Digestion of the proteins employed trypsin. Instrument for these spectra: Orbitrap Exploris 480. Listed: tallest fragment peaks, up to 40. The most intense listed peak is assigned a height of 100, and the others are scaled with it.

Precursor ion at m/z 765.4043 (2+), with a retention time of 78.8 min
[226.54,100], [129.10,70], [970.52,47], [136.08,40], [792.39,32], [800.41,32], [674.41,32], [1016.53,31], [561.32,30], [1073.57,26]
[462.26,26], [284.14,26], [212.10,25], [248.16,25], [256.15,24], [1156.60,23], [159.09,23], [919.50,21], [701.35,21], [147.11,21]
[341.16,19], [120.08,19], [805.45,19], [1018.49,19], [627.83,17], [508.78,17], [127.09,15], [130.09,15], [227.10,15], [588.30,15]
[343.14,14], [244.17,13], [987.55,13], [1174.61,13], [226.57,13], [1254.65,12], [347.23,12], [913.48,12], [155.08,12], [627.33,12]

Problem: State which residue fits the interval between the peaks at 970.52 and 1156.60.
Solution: The difference is 186.08, which corresponds to tryptophan (W), residue mass 186.08.

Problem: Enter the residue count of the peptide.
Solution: 13 residues long.

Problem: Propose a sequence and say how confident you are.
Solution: IYPWGIVEVDNPK (secure)

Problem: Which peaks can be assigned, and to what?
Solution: y1-H2O 129.10, y1-NH3 130.09, immonium Y 136.08, y1 147.11, immonium W 159.09, y2 244.17, internal PWG 341.16, y11 2+ 627.33, y11 2+ isotope 627.83, y6 701.35, y7 800.41, y9 970.52, y10 1156.60
Probably co-isolated: KIWC(cam)FGPETTGPNMLVDVTK (3+), giving y2 248.16, y3 347.23, y4 462.26, y5 561.32, b4 588.30, y6 674.41, y7 805.45, y8 919.50, b8 1018.49, y10 1073.57, y11 1174.61